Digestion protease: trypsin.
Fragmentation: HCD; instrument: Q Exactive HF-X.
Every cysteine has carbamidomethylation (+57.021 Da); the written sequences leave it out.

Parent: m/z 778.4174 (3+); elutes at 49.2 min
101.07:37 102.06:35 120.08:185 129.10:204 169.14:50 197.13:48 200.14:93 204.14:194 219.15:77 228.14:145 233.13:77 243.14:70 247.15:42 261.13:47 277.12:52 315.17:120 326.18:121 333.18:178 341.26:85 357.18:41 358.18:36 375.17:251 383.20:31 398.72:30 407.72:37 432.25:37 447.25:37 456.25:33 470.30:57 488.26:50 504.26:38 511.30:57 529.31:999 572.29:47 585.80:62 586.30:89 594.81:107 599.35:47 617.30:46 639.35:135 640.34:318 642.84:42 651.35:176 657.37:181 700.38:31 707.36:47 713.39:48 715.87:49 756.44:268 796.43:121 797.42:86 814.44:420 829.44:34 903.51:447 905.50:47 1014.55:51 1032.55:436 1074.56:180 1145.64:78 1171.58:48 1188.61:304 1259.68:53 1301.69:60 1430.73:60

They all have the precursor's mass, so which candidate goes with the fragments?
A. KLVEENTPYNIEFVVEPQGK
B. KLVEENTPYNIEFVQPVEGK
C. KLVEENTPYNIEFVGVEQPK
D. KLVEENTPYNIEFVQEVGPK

Result: B, KLVEENTPYNIEFVQPVEGK. The b and y ions that match come to 21 for A, 24 for B, 20 for C and 21 for D.

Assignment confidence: 0.99
Annotation:
- 101.07: immonium Q
- 102.06: immonium E
- 120.08: immonium F
- 129.10: y1-18
- 169.14: internal PV-28
- 197.13: internal PV
- 200.14: internal NI-28
- 204.14: y2
- 219.15: internal FV-28
- 228.14: internal NI
- 233.13: internal PY-28
- 243.14: internal IE
- 247.15: internal FV
- 261.13: internal PY
- 277.12: internal EF
- 315.17: y3-18
- 326.18: internal PVE
- 333.18: y3
- 341.26: b3
- 357.18: internal NIE
- 383.20: internal PVEG
- 398.72: b7-18^2
- 407.72: b7^2
- 432.25: y4
- 447.25: b8-18^2
- 456.25: b8^2
- 470.30: b4
- 488.26: internal PYNI
- 504.26: internal NIEF
- 511.30: y5-18
- 529.31: y5
- 585.80: b10-18^2
- 586.30: b10-17^2
- 594.81: b10^2
- 599.35: b5
- 639.35: y6-18
- 640.34: y6-17
- 642.84: b11-17^2
- 651.35: b11^2
- 657.37: y6
- 707.36: b12-17^2
- 713.39: b6
- 715.87: b12^2
- 756.44: y7
- 796.43: b7-18
- 797.42: b7-17
- 814.44: b7
- 903.51: y8
- 1014.55: y9-18
- 1032.55: y9
- 1074.56: b9
- 1145.64: y10
- 1171.58: b10-17
- 1188.61: b10
- 1259.68: y11
- 1301.69: b11
- 1430.73: b12